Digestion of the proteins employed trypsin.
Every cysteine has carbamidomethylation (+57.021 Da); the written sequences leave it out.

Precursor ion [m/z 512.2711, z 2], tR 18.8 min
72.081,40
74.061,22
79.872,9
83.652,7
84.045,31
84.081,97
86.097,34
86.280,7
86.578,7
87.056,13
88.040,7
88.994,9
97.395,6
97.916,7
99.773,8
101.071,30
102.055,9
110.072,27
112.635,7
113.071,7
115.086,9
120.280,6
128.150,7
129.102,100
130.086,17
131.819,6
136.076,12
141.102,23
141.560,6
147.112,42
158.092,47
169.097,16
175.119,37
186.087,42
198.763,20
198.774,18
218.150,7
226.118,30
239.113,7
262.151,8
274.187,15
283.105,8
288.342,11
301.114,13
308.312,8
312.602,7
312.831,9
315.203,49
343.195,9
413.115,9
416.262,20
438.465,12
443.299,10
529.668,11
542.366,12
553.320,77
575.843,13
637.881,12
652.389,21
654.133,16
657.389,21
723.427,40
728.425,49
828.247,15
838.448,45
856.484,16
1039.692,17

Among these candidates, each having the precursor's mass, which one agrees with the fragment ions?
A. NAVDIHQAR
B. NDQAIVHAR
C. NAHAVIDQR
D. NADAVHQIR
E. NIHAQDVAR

NADAVHQIR, option D. Matched ions (b and y): 3 for A, 1 for B, 3 for C, 8 for D and 1 for E.

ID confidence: very strong
Peak identities: 553.320 y4, 158.092 a2, 838.448 y7, 186.087 b2, 72.081 imm(V), 723.427 y6, 175.119 y1, 86.097 imm(L/I), 84.045 imm(Q-NH3), 101.071 imm(Q), 110.072 imm(H), 652.389 y5, 416.262 y3, 301.114 b3, 87.056 a1, 283.105 b3-H2O, 88.040 imm(D)